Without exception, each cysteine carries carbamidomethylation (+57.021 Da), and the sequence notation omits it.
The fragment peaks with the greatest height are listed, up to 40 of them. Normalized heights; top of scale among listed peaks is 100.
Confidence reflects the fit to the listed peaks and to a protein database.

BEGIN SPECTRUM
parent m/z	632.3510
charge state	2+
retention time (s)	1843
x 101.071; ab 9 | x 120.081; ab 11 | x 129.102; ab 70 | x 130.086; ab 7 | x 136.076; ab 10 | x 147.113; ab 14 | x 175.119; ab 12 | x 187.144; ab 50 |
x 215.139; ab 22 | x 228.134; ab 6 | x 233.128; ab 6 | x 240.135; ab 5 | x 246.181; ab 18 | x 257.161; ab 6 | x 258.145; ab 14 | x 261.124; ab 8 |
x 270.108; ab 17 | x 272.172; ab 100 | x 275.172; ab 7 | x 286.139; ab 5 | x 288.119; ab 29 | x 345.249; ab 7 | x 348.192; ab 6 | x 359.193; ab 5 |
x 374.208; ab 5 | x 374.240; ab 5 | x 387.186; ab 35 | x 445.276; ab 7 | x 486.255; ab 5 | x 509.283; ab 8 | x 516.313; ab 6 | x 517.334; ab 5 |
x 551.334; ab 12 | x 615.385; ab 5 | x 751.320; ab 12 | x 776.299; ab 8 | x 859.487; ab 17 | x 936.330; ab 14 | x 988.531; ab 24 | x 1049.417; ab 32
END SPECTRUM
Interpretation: FKETELAAVQK (confidence 99%)
Modifications: none
Mass error: +0.3 ppm
Share of listed intensity explained: 31%
Cleavages seen: 7 of 10
Observed mass: 1262.687 Da
Matched peaks:
- 101.071: Q immonium
- 120.081: F immonium
- 129.102: y1-H2O
- 130.086: y1-NH3
- 147.113: y1
- 257.161: y2-H2O
- 258.145: y2-NH3
- 275.172: y2
- 374.240: y3
- 445.276: y4
- 516.313: y5
- 859.487: y8
- 988.531: y9

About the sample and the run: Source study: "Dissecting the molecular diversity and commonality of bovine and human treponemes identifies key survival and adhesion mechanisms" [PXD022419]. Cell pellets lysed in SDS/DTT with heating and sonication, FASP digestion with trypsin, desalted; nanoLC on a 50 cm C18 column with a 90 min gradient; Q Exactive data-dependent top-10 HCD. Conditions of this sample: organism: Treponema phagedenis; material: cell pellet. The digestion used trypsin. MS/MS acquired on Q Exactive.